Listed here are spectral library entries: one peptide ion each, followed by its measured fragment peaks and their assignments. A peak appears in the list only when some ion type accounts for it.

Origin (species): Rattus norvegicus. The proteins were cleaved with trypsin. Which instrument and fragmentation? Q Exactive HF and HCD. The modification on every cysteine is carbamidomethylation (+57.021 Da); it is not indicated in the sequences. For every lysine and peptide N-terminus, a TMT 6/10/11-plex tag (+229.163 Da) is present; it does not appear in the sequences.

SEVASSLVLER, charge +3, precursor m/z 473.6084
BEGIN PEAKS
> 175.1192|610 = y1
> 230.1706|999 = tag ion
> 417.2466|355 = y3
> 446.2450|340 = b2
> 516.3156|480 = y4
> 545.3146|465 = b3
> 629.4009|189 = y5
> 703.3863|192 = b5
> 790.4224|144 = b6
END PEAKS
Estimated confidence: firm

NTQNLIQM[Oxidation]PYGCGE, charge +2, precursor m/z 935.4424
BEGIN PEAKS
> 101.0713|66 = Q immonium
> 133.0435|85 = C(cam) immonium
> 218.0596|387 = int. GC
> 230.1708|123 = tag ion
> 233.1290|295 = int. PY-CO
> 261.1243|141 = int. PY
> 276.1016|109 = int. QM[Oxidation]
> 318.1461|173 = int. PYG
> 344.2150|62 = b1
> 365.1126|228 = y3
> 408.1592|65 = int. M[Oxidation]PY
> 422.1342|168 = y4
> 478.1763|169 = int. PYGC
> 573.3201|163 = b3
> 585.1953|95 = y5
> 682.2519|999 = y6
> 687.3651|358 = b4
> 765.2886|102 = y7-CH4SO
> 772.4553|143 = a5
> 800.4478|752 = b5
> 829.2787|63 = y7
> 885.5405|99 = a6
> 903.4421|69 = precursor-CH4SO^2
> 903.9501|114 = precursor-CH4SO^2 isotope
> 913.5326|799 = b6
> 1024.5627|62 = b7-NH3
> 1041.5911|679 = b7
> 1124.6306|243 = b8-CH4SO
> 1188.6259|409 = b8
END PEAKS
Estimated confidence: good
Runners-up: NTQNLLQM[Oxidation]PYGCGE (speculative)